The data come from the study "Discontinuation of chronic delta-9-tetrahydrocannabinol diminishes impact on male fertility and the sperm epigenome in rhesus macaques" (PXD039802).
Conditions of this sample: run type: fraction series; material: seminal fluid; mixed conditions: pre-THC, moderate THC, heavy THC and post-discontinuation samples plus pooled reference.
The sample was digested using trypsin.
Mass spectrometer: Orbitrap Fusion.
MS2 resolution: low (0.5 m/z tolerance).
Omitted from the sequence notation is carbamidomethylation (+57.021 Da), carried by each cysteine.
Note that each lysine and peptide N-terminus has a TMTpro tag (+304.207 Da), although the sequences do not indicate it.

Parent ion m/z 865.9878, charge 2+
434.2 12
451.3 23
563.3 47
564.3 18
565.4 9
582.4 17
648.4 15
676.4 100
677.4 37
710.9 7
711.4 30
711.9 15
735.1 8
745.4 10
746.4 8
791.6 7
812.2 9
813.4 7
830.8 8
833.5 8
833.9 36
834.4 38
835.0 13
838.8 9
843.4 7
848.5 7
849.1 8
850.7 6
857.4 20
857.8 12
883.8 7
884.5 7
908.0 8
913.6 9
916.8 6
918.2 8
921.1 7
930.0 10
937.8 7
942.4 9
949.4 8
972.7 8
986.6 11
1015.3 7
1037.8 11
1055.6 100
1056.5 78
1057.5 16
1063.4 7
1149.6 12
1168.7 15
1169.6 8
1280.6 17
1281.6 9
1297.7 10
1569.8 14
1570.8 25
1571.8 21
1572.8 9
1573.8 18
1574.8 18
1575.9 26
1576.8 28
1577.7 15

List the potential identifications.
EEIPVNYMK
Posterior probability: 0.99

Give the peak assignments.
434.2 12 b1
451.3 23 y1
563.3 47 b2
564.3 18 ?
565.4 9 ?
582.4 17 y2
648.4 15 a3
676.4 100 b3
677.4 37 b3+i
710.9 7 ?
711.4 30 ?
711.9 15 ?
735.1 8 ?
745.4 10 y3
746.4 8 ?
791.6 7 ?
812.2 9 ?
813.4 7 ?
830.8 8 ?
833.5 8 ?
833.9 36 ?
834.4 38 ?
835.0 13 ?
838.8 9 ?
843.4 7 ?
848.5 7 ?
849.1 8 ?
850.7 6 ?
857.4 20 ?
857.8 12 ?
883.8 7 ?
884.5 7 ?
908.0 8 ?
913.6 9 ?
916.8 6 ?
918.2 8 ?
921.1 7 ?
930.0 10 ?
937.8 7 ?
942.4 9 ?
949.4 8 ?
972.7 8 ?
986.6 11 b6
1015.3 7 ?
1037.8 11 ?
1055.6 100 y6
1056.5 78 y6+i
1057.5 16 ?
1063.4 7 ?
1149.6 12 b7
1168.7 15 y7
1169.6 8 y7+i
1280.6 17 b8
1281.6 9 b8+i
1297.7 10 y8
1569.8 14 ?
1570.8 25 ?
1571.8 21 ?
1572.8 9 ?
1573.8 18 ?
1574.8 18 ?
1575.9 26 ?
1576.8 28 ?
1577.7 15 ?

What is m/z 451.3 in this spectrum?
It is y1 at m/z 451.3: the last residue (K), charge 1+.

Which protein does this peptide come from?
Beta-hexosaminidase (HEXA, F7GQ07), residues 394 to 402; the same sequence is also encoded elsewhere (other genes: 1).

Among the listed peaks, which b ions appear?
b1, b2, b3, b6, b7 and b8.

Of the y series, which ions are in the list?
y1, y2, y3, y6, y7 and y8.